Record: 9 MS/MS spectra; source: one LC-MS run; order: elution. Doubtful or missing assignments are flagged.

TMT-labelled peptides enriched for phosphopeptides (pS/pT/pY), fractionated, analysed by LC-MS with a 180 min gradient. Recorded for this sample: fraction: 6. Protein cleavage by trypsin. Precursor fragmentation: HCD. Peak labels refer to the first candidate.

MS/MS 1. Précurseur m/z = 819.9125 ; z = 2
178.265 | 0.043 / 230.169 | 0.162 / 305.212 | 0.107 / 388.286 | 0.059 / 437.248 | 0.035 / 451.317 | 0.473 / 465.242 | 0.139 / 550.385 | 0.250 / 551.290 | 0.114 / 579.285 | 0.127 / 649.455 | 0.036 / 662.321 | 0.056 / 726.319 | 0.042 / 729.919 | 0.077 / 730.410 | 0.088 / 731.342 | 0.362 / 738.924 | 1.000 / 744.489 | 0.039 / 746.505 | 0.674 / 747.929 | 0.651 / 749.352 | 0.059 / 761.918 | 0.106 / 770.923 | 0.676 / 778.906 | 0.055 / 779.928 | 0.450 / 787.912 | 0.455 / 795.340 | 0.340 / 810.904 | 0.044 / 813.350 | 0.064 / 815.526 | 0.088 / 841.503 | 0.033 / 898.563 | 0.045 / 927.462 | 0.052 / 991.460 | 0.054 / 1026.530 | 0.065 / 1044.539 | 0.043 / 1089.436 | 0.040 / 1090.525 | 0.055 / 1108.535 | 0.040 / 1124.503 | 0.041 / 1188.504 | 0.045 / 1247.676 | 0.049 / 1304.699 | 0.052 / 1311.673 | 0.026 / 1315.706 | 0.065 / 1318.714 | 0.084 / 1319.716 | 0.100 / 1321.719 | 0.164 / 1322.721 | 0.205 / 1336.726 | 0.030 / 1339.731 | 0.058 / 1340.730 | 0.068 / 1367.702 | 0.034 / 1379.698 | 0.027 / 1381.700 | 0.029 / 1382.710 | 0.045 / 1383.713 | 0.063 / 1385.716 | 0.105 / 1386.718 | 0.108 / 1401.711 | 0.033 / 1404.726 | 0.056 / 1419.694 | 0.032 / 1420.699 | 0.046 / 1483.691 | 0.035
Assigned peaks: 770.92 precursor-H3PO4++, 746.51 y4, 451.32 y1, 787.91 precursor-CH4SO++, 795.34 b4-H3PO4, 550.39 y2, 465.24 b1, 579.29 b2, 551.29 a2, 305.21 intact tag, 815.53 y5-H3PO4, 662.32 b3-CH4SO, 1090.53 b7-H3PO4, 991.46 b6-H3PO4, 1188.50 b7, 810.90 precursor-H2O++, 726.32 b3, 1124.50 b7-CH4SO, 1089.44 b6, 649.46 y3, 437.25 a1
Proposed peptide: (tmtpro)-C(cam)NM(ox)S(ph)PVVK(tmtpro)
Probability correct: 99%
Mods: a TMTpro tag on the N-terminus, carbamidomethylation on C1, oxidation on M3, phosphorylation on S4 and a TMTpro tag on K8; Bonds covered: 7 of 7

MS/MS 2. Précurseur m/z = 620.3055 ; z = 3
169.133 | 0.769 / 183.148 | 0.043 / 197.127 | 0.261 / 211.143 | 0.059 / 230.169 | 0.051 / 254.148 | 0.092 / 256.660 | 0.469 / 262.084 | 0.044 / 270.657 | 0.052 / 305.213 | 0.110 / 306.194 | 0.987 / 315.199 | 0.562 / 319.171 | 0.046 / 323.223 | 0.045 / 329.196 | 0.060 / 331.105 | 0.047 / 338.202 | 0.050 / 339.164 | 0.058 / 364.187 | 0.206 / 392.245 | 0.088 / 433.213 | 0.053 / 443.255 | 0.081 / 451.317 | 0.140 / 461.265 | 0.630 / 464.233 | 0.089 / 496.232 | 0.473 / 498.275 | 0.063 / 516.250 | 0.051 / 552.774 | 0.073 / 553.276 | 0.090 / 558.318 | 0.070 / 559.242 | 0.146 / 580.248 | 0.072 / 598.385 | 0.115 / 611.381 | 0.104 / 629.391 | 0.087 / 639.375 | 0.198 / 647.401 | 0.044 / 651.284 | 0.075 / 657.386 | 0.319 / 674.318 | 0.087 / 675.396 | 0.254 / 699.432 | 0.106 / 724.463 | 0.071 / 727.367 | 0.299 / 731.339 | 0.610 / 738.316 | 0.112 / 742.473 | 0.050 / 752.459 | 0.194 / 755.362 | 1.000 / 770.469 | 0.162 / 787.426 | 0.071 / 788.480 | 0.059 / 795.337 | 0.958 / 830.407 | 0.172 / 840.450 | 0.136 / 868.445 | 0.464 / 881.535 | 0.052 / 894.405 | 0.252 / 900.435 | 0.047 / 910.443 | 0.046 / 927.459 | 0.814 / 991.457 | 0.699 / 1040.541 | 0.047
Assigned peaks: 755.36 b4, 795.34 y8, 927.46 y10-CH4SO, 169.13 internal PV-CO, 991.46 y10, 461.27 b2-H3PO4, 731.34 y8-CH4SO, 496.23 y10++, 868.45 b5, 657.39 b4-H3PO4, 727.37 a4, 197.13 internal PV, 894.41 y9, 830.41 y9-CH4SO, 770.47 b5-H3PO4, 559.24 b2, 840.45 a5, 738.32 y7, 305.21 intact tag, 254.15 internal PVG, 553.28 y11++ isotope, 464.23 y10-CH4SO++, 392.25 b1, 674.32 y7-CH4SO, 651.28 y6, 552.77 y11++, 580.25 y5, 558.32 b3-H3PO4, 211.14 internal LP, 433.21 y4, 516.25 y5-CH4SO, 1040.54 y11-CH4SO, 319.17 y3, 262.08 internal M(ox)N, 183.15 internal LP-CO
Proposed peptide: (tmtpro)-SS(ph)PVLPVGSAM(ox)NGSR
Probability correct: 98%
Mods: a TMTpro tag on the N-terminus, phosphorylation on S2 and oxidation on M11; Bonds covered: 11 of 14

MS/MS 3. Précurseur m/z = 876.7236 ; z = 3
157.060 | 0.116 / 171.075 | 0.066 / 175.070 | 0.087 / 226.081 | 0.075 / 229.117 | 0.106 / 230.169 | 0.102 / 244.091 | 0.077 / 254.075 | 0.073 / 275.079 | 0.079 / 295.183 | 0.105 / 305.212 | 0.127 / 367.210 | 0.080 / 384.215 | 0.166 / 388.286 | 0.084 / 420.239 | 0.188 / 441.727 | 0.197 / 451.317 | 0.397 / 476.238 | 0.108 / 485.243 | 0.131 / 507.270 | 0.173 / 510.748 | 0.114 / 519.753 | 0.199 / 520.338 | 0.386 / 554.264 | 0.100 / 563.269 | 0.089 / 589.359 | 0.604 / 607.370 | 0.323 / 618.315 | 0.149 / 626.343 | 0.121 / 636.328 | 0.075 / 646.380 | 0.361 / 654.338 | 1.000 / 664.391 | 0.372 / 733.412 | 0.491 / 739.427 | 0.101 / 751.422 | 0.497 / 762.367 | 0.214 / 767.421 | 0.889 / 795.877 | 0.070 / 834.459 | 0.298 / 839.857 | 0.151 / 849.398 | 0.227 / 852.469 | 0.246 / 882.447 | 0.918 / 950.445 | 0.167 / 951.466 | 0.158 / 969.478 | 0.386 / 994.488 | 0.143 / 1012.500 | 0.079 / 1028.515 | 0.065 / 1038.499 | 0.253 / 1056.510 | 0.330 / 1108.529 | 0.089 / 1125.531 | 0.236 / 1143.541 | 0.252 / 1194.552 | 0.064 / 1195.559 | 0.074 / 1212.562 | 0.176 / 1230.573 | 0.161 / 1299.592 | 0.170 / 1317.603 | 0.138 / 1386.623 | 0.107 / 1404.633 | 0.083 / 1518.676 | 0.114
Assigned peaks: 654.34 b3, 882.45 b5, 767.42 b4, 751.42 y5-H3PO4, 451.32 y1, 969.48 b6, 520.34 y2-H3PO4, 664.39 y4-H3PO4, 1056.51 b7, 607.37 y3-H3PO4, 1038.50 b7-H2O, 1143.54 b8, 852.47 y6-H3PO4, 1125.53 b8-H2O, 849.40 y5, 762.37 y4, 420.24 b1, 1212.56 b9-H2O, 507.27 b2, 1299.59 b10-H2O, 950.45 y6, 1230.57 b9, 951.47 b6-H2O, 618.32 y2, 1317.60 b10, 305.21 intact tag, 626.34 a3, 157.06 internal SS-H2O, 1518.68 b12, 1386.62 b11-H2O, 229.12 internal ID, 739.43 a4, 175.07 internal SS, 1404.63 b11, 1012.50 y7-H3PO4, 275.08 internal NC(cam), 636.33 b3-H2O, 1028.52 a7
Proposed peptide: (tmtpro)-DSFIDSSSSSSNC(cam)TSGSS(ph)K(tmtpro)
Probability correct: 99%
Mods: a TMTpro tag on the N-terminus, carbamidomethylation on C13, phosphorylation on S18 and a TMTpro tag on K19; Bonds covered: 17 of 18

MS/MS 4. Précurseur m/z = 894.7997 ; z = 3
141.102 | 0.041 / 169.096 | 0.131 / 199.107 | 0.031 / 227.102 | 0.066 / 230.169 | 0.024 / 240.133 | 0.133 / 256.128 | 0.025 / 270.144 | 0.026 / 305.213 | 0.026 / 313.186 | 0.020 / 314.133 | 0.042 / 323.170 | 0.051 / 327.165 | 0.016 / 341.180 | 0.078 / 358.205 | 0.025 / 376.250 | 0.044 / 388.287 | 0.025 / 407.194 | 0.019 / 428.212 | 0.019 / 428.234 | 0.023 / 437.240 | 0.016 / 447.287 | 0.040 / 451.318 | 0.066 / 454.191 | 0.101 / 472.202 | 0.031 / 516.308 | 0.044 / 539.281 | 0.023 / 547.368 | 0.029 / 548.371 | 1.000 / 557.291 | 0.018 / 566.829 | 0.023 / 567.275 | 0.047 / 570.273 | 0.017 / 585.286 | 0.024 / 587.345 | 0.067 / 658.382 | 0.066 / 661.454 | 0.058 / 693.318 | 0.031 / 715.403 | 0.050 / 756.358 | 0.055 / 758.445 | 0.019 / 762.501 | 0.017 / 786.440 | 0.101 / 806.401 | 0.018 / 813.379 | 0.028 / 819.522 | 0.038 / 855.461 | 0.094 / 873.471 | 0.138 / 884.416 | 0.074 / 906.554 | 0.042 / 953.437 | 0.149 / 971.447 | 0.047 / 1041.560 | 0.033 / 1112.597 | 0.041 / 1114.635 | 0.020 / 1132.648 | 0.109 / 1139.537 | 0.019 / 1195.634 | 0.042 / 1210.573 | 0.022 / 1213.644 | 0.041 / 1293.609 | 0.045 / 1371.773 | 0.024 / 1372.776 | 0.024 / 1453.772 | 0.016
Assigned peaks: 548.37 y2, 953.44 b8-H2O, 873.47 b8-H3PO4, 240.13 internal PAA, 169.10 internal PA, 1132.65 y8, 786.44 b7-H3PO4, 341.18 internal PAAT, 884.42 b7, 587.35 b4-H3PO4, 658.38 b5-H3PO4, 451.32 y1, 227.10 internal PE, 661.45 y3, 756.36 b5, 715.40 b6-H3PO4, 971.45 b8, 1293.61 b12-H2O, 516.31 b3-H3PO4, 376.25 b1, 906.55 y6, 314.13 internal PES, 1112.60 b11-H3PO4, 141.10 internal PA-CO, 1213.64 b12-H3PO4, 447.29 b2, 819.52 y5, 1041.56 b10-H3PO4, 472.20 internal PESGT, 199.11 internal TP, 813.38 b6, 305.21 intact tag, 270.14 internal ATP, 256.13 internal ASP, 1372.78 y11 isotope, 585.29 internal PESGTI, 1371.77 y11, 566.83 y8++, 1210.57 b11, 1114.64 y8-H2O, 1139.54 b10, 762.50 y4, 327.17 internal ASPA
Proposed peptide: (tmtpro)-AAS(ph)AAGASPAATPAAPESGTIPK(tmtpro)
Probability correct: 99%
Mods: a TMTpro tag on the N-terminus, phosphorylation on S3 and a TMTpro tag on K23; Bonds covered: 16 of 22

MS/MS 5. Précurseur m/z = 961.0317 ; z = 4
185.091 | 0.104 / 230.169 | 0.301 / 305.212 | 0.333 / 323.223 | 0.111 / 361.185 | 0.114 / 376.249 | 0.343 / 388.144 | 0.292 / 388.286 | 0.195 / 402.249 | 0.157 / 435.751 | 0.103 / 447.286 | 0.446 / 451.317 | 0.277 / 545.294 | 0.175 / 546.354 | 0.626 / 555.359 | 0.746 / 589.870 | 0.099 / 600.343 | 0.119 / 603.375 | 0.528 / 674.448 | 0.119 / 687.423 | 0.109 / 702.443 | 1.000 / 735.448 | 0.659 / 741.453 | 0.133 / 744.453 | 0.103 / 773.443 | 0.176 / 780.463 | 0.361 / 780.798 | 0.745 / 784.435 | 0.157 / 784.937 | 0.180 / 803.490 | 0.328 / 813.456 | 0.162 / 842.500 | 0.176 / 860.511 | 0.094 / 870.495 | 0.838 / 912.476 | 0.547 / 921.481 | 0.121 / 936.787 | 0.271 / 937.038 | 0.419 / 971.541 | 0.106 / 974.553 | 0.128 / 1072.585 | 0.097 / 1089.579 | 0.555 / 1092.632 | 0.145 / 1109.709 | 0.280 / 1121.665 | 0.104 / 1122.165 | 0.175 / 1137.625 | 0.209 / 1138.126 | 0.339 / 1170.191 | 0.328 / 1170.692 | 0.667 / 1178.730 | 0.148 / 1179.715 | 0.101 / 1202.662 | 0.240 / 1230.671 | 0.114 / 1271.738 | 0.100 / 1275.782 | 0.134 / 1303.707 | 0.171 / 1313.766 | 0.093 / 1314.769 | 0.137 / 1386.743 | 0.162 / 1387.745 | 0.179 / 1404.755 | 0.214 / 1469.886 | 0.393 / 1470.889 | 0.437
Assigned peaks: 702.44 b5, 870.50 internal PPNK(tmtpro)E, 555.36 y4++, 1170.69 y13-H3PO4++ isotope, 735.45 y8-H3PO4++, 546.35 b3, 1089.58 b9, 603.38 b4, 447.29 b2, 1470.89 y8-H3PO4 isotope, 1469.89 y8-H3PO4, 376.25 b1, 1138.13 b17++ isotope, 305.21 intact tag, 803.49 b6, 1170.19 y13-H3PO4++, 388.14 internal TGND, 1109.71 y4, 451.32 y1, 1202.66 b10, 1404.76 b12, 1137.63 b17++, 784.94 y8++ isotope, 1387.75 b12-H2O isotope, 842.50 b7-H2O, 773.44 internal PNK(tmtpro)E, 1122.17 y12-H3PO4++ isotope, 1303.71 b11, 1386.74 b12-H2O, 784.44 y8++, 1178.73 y5-H3PO4, 1275.78 y6-H3PO4, 741.45 internal PPNK(tmtpro), 974.55 b8, 674.45 a5, 1121.67 y12-H3PO4++, 589.87 y5-H3PO4++, 860.51 b7
Proposed peptide: (tmtpro)-AAVGVTGNDITTPPNK(tmtpro)EPPPS(ph)PEK(tmtpro)K(tmtpro)
Probability correct: 99%
Mods: a TMTpro tag on the N-terminus, a TMTpro tag on K16, phosphorylation on S21, a TMTpro tag on K24 and a TMTpro tag on K25; Bonds covered: 15 of 24

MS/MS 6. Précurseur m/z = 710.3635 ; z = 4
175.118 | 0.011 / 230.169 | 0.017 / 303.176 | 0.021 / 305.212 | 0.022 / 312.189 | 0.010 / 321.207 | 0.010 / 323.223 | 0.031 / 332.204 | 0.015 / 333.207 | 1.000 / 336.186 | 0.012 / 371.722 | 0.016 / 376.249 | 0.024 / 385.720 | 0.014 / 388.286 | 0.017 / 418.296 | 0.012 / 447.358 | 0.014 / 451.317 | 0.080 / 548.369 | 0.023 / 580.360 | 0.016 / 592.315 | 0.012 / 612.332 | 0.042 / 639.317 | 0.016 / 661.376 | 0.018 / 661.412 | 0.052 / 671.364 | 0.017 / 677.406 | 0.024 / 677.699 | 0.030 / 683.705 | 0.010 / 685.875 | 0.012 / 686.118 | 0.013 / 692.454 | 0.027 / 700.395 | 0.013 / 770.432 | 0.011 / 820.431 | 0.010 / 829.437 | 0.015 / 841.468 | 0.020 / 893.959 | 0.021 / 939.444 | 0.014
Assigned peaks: 451.32 y1, 376.25 b1, 305.21 intact tag, 893.96 y9++, 841.47 b6-H3PO4, 671.36 b4-H3PO4, 580.36 y2, 829.44 y8++, 939.44 b6, 700.40 y6++, 685.88 precursor-H3PO4++++, 770.43 b5-H3PO4, 820.43 y4-H2O
Proposed peptide: (tmtpro)-APS(ph)EVAIEEEK(tmtpro)EEEEK(tmtpro)
Probability correct: 85%
Close rivals: something else [15%]
Mods: a TMTpro tag on the N-terminus, phosphorylation on S3, a TMTpro tag on K11 and a TMTpro tag on K16; Bonds covered: 7 of 15

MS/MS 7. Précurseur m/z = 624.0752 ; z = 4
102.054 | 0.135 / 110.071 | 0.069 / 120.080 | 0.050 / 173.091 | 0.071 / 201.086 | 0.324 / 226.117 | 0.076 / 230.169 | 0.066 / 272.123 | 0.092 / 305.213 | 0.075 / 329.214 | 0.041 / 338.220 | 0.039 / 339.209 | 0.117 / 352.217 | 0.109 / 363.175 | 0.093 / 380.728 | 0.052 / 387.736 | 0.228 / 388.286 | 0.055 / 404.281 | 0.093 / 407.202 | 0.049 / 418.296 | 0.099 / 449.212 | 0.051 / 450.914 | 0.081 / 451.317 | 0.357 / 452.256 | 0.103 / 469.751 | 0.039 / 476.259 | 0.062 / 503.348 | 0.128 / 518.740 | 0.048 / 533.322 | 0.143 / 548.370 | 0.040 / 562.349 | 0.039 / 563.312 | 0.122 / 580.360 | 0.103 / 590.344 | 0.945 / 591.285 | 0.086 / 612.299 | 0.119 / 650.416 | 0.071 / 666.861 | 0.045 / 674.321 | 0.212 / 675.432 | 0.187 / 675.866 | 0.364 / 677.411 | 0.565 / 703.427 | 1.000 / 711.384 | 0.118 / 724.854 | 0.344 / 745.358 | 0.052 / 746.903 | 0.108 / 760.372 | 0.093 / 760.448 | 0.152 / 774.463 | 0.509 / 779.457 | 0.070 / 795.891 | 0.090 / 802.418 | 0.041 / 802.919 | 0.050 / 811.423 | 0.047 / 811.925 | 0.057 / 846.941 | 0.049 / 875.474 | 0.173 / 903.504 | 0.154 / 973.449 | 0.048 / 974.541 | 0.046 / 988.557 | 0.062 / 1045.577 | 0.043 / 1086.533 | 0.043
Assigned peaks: 703.43 b4, 590.34 b3, 677.41 y3, 774.46 b5, 675.87 y9-H3PO4++, 451.32 y1, 724.85 y9++, 201.09 internal AE, 675.43 a4, 875.47 y5-H3PO4, 903.50 b6, 760.45 y4-H3PO4, 533.32 b2, 102.05 imm. E, 563.31 y7-H3PO4++, 612.30 y7++, 711.38 y10-H3PO4++, 339.21 y3++, 746.90 y11-H3PO4++, 580.36 y2, 418.30 b1, 363.18 internal PQH, 760.37 y10++, 272.12 internal AEA, 795.89 y11++, 591.29 internal PQHLD, 226.12 internal PQ, 305.21 intact tag, 173.09 internal AE-CO, 110.07 imm. H, 476.26 internal PQHL, 988.56 y6-H3PO4, 811.93 y12-H3PO4++ isotope, 380.73 y4-H3PO4++, 846.94 y13-H3PO4++, 973.45 y5, 811.42 y12-H3PO4++, 974.54 b7, 1086.53 y6, 1045.58 b8, 562.35 a3
Proposed peptide: (tmtpro)-IDGIAEAAPQHLDT(ph)PEK(tmtpro)
Probability correct: 99%
Mods: a TMTpro tag on the N-terminus, phosphorylation on T14 and a TMTpro tag on K17; Bonds covered: 14 of 16

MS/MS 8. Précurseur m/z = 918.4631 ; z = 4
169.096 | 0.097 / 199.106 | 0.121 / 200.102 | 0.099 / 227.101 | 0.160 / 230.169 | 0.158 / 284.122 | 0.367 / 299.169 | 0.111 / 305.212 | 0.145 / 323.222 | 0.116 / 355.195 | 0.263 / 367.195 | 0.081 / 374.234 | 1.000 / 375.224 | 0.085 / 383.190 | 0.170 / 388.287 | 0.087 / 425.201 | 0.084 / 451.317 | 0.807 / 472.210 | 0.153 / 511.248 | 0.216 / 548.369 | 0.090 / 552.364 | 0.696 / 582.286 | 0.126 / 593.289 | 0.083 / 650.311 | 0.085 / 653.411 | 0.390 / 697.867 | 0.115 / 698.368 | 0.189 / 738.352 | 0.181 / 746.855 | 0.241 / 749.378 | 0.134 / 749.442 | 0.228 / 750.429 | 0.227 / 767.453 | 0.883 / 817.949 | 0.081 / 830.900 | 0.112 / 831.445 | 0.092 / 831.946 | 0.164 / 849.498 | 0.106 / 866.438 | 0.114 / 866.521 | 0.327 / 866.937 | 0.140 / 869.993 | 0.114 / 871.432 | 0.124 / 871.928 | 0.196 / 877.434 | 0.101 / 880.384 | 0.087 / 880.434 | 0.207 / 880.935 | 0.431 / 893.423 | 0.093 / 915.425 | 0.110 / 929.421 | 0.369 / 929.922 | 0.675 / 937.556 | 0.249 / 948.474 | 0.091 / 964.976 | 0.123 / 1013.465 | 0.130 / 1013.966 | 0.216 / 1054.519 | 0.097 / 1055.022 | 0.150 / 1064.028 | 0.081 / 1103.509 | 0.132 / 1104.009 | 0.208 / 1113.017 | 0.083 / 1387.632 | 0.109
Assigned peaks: 767.45 y4, 451.32 y1, 552.36 y2, 929.92 b14++ isotope, 880.94 b14-H3PO4++ isotope, 653.41 y3, 929.42 b14++, 284.12 internal PEG, 866.52 y5, 355.20 internal SPAV, 937.56 y6, 746.86 b11-H3PO4++, 749.44 y4-H2O, 750.43 y4-NH3, 511.25 internal PEGVQ, 1013.97 b16++ isotope, 1104.01 b18-NH3++, 880.43 b14-H3PO4++, 383.19 internal PEGV, 227.10 internal PE, 472.21 b1, 305.21 intact tag, 1103.51 b18-H2O++, 1013.47 b16++, 582.29 internal PEGVQA, 199.11 internal PT, 830.90 b13-H3PO4++, 299.17 internal VQA, 849.50 y5-NH3, 200.10 internal QA, 169.10 internal PA, 375.22 y4-H2O++, 425.20 internal PTPE, 593.29 internal PAPTPE, 367.20 internal PAPT
Proposed peptide: (tmtpro)-S(ph)PPVS(ph)VNRN(deam)SSPAVPAPTPEGVQAVNTTK(tmtpro)
Probability correct: 50%
Close rivals: (tmtpro)-S(ph)PPVS(ph)VN(deam)RNSSPAVPAPTPEGVQAVNTTK(tmtpro) [40%]

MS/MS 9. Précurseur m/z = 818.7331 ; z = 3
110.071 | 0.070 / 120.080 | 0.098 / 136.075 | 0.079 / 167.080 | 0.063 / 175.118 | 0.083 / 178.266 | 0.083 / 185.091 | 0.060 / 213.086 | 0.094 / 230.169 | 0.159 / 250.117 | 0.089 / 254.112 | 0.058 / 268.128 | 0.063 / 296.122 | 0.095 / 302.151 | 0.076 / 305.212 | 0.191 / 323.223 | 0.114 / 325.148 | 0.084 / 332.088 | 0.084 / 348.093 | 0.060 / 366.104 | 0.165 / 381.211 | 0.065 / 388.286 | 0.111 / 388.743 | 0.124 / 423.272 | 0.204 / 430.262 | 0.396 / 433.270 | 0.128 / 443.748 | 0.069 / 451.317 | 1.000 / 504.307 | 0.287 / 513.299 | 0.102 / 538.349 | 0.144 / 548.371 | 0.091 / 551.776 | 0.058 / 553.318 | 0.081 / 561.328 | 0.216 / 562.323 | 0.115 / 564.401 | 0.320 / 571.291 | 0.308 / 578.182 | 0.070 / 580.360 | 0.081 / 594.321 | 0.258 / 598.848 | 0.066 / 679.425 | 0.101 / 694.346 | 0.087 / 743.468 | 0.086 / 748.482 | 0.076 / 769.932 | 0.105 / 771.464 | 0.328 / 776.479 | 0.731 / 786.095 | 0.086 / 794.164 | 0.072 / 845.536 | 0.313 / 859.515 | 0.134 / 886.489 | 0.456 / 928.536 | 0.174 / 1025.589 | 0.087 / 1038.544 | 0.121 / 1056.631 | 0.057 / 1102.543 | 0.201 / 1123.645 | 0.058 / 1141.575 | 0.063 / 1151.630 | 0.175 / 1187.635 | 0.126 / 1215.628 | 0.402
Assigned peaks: 451.32 y1, 776.48 y4, 886.49 b7, 1215.63 b10-H3PO4, 430.26 y5-H3PO4++, 771.46 b6, 564.40 y2, 571.29 y7++, 504.31 b3, 561.33 b4, 1102.54 b9-H3PO4, 305.21 intact tag, 366.10 internal PST(ph), 859.52 y5-H3PO4, 433.27 b2, 388.74 y4++, 679.43 y3, 213.09 internal PD, 743.47 a6, 578.18 internal PST(ph)PD, 1141.58 y7, 167.08 internal PS-H2O, 185.09 internal PS, 348.09 internal PST(ph)-H2O
Proposed peptide: (tmtpro)-GAAGPLDM(ox)S(ph)LPST(ph)PDIK(tmtpro)
Probability correct: 95%
Close rivals: (tmtpro)-GAAGPLDM(ox)S(ph)LPS(ph)TPDIK(tmtpro) [5%]
These differ only in where the modification sits.
Mods: a TMTpro tag on the N-terminus, oxidation on M8, phosphorylation on S9, phosphorylation on T13 and a TMTpro tag on K17; Bonds covered: 10 of 16